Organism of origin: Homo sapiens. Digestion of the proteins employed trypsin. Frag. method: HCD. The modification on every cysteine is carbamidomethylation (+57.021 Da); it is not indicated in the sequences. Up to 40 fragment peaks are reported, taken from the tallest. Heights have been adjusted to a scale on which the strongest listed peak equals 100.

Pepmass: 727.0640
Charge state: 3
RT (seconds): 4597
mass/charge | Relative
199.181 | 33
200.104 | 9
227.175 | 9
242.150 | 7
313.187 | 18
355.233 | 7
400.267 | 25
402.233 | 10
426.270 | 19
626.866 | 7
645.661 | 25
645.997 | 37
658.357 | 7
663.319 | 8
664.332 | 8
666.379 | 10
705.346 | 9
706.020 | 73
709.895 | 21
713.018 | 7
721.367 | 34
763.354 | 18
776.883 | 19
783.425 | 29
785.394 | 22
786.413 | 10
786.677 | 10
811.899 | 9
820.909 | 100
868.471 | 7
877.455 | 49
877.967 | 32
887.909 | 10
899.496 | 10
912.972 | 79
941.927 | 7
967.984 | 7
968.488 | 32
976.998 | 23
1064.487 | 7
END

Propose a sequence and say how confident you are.
LLQALAQYQNHLQEQ(+0.98)PRK (prob. 90%); or LLQALAQYQNHLQ(+0.98)EQPRK (prob. 5%)
The peaks do not settle the modification site.

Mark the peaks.
m/z 400.267: y3
m/z 658.357: y5
m/z 786.413: y6
m/z 899.496: y7
m/z 721.367: y11 2+
m/z 785.394: y12 2+
m/z 820.909: y13 2+
m/z 877.455: y14 2+
m/z 912.972: y15 2+
m/z 976.998: y16 2+
m/z 227.175: b2
m/z 355.233: b3
m/z 426.270: b4
m/z 776.883: y12-NH3 2+
m/z 811.899: y13-H2O 2+
m/z 967.984: y16-H2O 2+
m/z 968.488: y16-NH3 2+
m/z 199.181: a2
m/z 200.104: int(QA)
m/z 242.150: int(LQ)
m/z 313.187: int(LQA)

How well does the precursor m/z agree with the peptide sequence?
m/z (calc) = 727.0588; error = +7.2 ppm.

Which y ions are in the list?
y3, y5, y6, y7, y11, y12, y13, y14, y15 and y16.